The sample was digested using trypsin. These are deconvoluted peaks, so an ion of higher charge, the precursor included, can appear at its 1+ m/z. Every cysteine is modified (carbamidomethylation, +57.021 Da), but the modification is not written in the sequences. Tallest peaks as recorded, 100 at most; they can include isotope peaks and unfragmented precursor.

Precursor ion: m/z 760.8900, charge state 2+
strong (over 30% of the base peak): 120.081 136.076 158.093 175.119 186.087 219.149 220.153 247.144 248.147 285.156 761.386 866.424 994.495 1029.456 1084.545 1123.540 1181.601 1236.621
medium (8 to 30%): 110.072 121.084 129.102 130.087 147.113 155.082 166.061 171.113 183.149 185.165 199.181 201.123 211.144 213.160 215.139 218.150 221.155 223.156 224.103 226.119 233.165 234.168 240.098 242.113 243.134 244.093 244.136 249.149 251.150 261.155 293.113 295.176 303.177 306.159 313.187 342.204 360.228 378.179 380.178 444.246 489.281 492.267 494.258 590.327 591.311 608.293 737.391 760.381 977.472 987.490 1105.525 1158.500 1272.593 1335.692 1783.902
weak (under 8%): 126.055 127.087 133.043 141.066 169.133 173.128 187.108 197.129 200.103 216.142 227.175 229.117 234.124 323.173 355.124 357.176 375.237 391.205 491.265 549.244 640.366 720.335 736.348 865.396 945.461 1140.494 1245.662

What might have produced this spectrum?
* NAVIEQEFTNLSR | 99%

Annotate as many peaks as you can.
175.119	y1
375.237	y3
489.281	y4
590.327	y5
737.391	y6
994.495	y8
1123.540	y9
1236.621	y10
1335.692	y11
186.087	b2
285.156	b3
977.472	y8-NH3
1105.525	y9-H2O
158.093	a2
342.204	int. VIE
120.081	F immonium
121.084	F immonium isotope

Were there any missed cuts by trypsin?
No missed sites.

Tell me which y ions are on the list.
y1, y3, y4, y5, y6, y8, y9, y10 and y11.